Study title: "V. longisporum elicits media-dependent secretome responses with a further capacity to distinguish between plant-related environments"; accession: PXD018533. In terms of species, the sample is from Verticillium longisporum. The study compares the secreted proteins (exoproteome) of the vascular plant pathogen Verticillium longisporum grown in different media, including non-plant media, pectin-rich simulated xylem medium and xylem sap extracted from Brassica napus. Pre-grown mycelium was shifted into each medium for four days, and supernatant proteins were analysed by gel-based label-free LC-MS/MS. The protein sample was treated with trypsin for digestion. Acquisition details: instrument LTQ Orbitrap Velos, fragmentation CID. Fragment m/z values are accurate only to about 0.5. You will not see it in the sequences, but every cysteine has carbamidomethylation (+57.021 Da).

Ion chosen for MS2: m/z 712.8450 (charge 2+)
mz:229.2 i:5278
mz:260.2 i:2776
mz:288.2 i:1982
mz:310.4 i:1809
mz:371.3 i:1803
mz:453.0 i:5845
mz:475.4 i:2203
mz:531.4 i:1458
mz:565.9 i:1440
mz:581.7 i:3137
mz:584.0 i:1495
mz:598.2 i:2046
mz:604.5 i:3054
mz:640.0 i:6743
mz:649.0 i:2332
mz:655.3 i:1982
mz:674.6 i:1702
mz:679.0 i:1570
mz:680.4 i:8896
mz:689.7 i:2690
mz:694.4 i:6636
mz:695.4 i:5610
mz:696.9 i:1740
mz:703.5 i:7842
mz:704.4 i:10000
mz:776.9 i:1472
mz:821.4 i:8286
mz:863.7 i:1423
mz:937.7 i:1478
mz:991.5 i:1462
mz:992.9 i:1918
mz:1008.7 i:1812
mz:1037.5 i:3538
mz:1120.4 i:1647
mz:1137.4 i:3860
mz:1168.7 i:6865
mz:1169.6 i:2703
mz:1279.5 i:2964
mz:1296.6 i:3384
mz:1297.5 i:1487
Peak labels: 288.2 is y_2 +LR, 531.4 is y_4 +NE, 821.4 is y_6 +FE[Methyl], 1037.5 is y_8 +TD, 1168.7 is y_9 +M, 1296.6 is y_10 +Q, 649.0 is y_10(2+), 1137.4 is b_9, 1279.5 is y_10-NH3, 371.3 is b_3-NH3, 991.5 is b_8-NH3, 1120.4 is b_9-NH3, 229.2 is a_2, 703.5 is parent-H2O(2+), 1169.6 is y_9 M+1, 1297.5 is y_10 M+1
Plausible peptides:
1) KQMTDFE[Methyl]NELR, probable, 85%
2) another sequence or form, unlikely, 15%
PTMs: methylation on E7; Elemental formula: C60H97N17O21S; Calculated monoisotopic mass: 1423.6766 Da; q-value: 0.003; Measured neutral mass: 1423.675 Da